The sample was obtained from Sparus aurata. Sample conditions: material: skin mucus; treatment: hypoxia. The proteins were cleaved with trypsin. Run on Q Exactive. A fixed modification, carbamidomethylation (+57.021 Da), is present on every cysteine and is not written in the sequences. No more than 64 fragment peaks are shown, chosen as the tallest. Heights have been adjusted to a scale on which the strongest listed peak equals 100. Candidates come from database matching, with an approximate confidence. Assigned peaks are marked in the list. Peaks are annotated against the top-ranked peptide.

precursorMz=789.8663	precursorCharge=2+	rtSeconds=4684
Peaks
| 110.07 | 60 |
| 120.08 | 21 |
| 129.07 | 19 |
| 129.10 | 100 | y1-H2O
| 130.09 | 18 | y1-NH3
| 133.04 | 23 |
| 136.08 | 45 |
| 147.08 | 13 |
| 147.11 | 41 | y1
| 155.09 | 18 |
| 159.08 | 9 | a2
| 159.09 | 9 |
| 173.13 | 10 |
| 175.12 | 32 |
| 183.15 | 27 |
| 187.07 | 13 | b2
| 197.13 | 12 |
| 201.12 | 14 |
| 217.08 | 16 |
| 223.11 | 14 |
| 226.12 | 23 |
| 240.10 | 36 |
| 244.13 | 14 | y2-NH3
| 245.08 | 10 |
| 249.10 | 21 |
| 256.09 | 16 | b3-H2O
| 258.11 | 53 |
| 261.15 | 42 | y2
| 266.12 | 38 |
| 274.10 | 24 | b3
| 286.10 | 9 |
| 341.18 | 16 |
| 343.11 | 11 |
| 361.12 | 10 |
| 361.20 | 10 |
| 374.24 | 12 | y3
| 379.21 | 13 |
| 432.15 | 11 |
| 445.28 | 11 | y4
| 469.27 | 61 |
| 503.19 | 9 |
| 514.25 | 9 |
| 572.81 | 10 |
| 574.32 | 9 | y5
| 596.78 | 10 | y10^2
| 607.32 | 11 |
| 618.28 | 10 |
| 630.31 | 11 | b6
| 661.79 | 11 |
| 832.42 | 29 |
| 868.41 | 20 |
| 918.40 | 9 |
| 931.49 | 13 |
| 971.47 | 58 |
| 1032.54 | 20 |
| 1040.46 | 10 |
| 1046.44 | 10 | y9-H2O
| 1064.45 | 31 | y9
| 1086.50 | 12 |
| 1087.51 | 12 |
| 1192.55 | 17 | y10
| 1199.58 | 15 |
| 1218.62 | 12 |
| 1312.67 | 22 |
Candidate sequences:
1. ADSLKDEMDEALNK [firm, 99%]
Mods: none
Explained intensity: 29%
Backbone bonds with an ion: 10 of 13
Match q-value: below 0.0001
Protein match: Rho GTPase-activating protein 17 (arhgap17b, A0A671YHQ2)
Position in protein: 171-184
Observed mass: 1577.718 Da